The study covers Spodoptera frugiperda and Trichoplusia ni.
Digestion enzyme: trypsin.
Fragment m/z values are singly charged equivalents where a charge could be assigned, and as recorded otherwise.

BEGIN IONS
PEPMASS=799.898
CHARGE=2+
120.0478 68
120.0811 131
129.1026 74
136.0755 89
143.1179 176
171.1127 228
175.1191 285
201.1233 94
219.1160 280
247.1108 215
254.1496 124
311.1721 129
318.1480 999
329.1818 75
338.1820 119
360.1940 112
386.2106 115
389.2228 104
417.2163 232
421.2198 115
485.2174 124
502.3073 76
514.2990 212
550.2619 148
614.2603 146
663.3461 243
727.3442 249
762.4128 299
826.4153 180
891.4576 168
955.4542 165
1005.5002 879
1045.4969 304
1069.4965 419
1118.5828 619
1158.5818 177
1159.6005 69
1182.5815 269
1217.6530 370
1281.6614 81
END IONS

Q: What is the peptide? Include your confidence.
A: GLM[+15.9949]VLNEVLEM[+15.9949]YR
P(correct): 99%

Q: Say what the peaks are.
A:
* 136.08 = Y immonium
* 143.12 = a2+
* 171.11 = b2+
* 175.12 = y1+
* 219.12 = internal M[+15.9949]V-CO
* 247.11 = internal M[+15.9949]V
* 254.15 = b3-CH4SO+
* 318.15 = b3+
* 338.18 = y2+
* 360.19 = internal LM[+15.9949]V
* 389.22 = a4+
* 417.22 = b4+
* 421.22 = y3-CH4SO+
* 485.22 = y3+
* 550.26 = y4-CH4SO+
* 614.26 = y4+
* 663.35 = y5-CH4SO+
* 727.34 = y5+
* 762.41 = y6-CH4SO+
* 826.42 = y6+
* 891.46 = y7-CH4SO+
* 955.45 = y7+
* 1005.50 = y8-CH4SO+
* 1069.50 = y8+
* 1118.58 = y9-CH4SO+
* 1182.58 = y9+
* 1217.65 = y10-CH4SO+
* 1281.66 = y10+

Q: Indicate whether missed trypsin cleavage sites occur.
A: Zero.

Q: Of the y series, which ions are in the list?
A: y1, y2, y3, y4, y5, y6, y7, y8, y9 and y10.

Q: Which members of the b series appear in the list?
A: b2, b3 and b4.

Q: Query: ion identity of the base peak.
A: The ion at m/z 318.1480 is b3+, corresponding to the first 3 residues (GLM), charge 1+.